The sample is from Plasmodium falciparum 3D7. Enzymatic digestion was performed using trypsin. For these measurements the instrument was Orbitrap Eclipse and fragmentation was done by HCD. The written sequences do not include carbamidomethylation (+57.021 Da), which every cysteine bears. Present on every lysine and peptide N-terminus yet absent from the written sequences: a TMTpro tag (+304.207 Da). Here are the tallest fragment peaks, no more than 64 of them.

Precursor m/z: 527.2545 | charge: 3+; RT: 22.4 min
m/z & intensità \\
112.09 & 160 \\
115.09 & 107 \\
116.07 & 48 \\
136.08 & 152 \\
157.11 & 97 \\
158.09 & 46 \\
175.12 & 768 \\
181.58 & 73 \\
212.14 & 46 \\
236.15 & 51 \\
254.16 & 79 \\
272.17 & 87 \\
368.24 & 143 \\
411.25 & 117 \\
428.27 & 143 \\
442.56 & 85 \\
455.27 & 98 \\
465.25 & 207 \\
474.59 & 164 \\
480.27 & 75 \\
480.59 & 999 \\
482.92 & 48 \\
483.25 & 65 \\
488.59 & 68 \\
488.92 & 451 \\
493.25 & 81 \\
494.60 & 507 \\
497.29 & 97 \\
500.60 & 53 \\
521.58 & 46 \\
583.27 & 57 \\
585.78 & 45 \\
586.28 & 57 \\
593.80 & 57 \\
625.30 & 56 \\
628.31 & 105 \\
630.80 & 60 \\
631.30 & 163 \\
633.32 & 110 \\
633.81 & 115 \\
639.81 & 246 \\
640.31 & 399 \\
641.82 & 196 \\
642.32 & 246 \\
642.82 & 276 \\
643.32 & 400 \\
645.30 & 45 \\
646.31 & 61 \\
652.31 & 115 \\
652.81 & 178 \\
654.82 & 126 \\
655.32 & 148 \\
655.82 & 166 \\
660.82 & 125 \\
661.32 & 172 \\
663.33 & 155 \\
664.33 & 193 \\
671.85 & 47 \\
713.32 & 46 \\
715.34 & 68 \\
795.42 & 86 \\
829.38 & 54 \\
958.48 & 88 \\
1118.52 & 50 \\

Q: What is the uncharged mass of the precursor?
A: It is 1578.742 Da, since (m/z − 1.00728) × 3 gives that value.

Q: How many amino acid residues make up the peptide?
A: The peptide has 9 residues.

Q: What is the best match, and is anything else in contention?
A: CYSNRS(+79.97)PRR [near certain, 99%]

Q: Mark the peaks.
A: 112.09 is Imm-R-NH3; 136.08 is Imm-Y; 157.11 is y1-H2O; 158.09 is y1-NH3; 175.12 is y1; 411.25 is y3-NH3; 428.27 is y3; 465.25 is b1; 493.25 is b5²⁺; 494.60 is p-H3PO4³⁺; 497.29 is y4-H3PO4; 521.58 is p-NH3³⁺; 628.31 is b2; 715.34 is b3; 829.38 is b4

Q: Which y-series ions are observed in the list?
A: y1 and y3.

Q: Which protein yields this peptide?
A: RNA-binding protein, putative (PF3D7_1004400, Q8IJZ3), residues 132 to 140.

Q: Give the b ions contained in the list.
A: b1, b2, b3, b4 and b5.

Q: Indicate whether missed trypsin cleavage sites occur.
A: 2 (after R5 and R8).